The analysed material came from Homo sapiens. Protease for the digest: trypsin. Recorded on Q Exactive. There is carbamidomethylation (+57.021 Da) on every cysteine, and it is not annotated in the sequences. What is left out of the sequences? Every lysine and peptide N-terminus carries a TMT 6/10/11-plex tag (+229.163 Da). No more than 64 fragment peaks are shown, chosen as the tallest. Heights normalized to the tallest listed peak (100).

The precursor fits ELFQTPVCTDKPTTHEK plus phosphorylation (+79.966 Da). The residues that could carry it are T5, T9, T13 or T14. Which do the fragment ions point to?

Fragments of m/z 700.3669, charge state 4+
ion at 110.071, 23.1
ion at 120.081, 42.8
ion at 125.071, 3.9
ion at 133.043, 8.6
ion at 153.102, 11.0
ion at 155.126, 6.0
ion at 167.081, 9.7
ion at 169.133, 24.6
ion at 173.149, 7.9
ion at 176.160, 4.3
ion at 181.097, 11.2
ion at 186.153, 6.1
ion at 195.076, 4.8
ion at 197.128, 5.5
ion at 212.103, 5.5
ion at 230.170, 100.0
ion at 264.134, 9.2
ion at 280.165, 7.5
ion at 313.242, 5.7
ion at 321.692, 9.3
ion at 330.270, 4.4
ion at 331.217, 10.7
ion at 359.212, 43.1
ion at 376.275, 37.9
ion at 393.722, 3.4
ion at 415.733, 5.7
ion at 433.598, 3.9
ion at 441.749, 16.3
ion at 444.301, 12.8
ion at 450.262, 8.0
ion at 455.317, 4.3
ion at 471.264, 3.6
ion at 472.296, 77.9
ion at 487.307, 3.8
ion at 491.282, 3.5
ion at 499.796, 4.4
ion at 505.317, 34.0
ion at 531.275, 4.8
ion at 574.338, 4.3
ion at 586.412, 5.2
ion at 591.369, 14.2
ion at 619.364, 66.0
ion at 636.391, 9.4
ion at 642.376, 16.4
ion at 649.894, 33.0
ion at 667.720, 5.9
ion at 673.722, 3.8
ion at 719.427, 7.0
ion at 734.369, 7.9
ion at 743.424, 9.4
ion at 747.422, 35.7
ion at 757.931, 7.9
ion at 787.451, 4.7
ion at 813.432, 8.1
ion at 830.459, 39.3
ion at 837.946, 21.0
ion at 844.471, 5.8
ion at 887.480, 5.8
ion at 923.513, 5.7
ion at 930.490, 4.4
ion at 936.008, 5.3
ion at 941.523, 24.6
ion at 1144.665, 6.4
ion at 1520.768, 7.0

It sits on T5: ELFQT(+79.97)PVCTDKPTTHEK. With the modification on T5 there is a fit to y9^2+ at 757.931, y10^2+ at 837.946 and y11^2+ at 887.480; with it on T9 there is not. Evidence: y7^2+ at 649.894, y10^2+ at 837.946 and y6 at 941.523. Fits T5. Does not fit T13. y7^2+ at 649.894, y10^2+ at 837.946 and y6 at 941.523 will fit T5 but will not fit T14.

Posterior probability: 99%
Labelled peaks:
376.275 → y1
505.317 → y2
642.376 → y3
321.692 → y3^2+
743.424 → y4
844.471 → y5
941.523 → y6
471.264 → y6^2+
649.894 → y7^2+
433.598 → y7^3+
757.931 → y9^2+
837.946 → y10^2+
887.480 → y11^2+
936.008 → y12^2+
359.212 → b1
472.296 → b2
619.364 → b3
747.422 → b4
487.307 → y2-H2O
923.513 → y6-H2O
830.459 → b5-H3PO4
331.217 → a1
444.301 → a2
591.369 → a3
719.427 → a4
169.133 → internal PV-CO
197.128 → internal PV
455.317 → internal KP
574.338 → internal TDK
734.369 → internal CTDK
930.490 → internal PVCTDK
110.071 → immonium H
120.081 → immonium F
133.043 → immonium C(cam)
230.170 → intact tag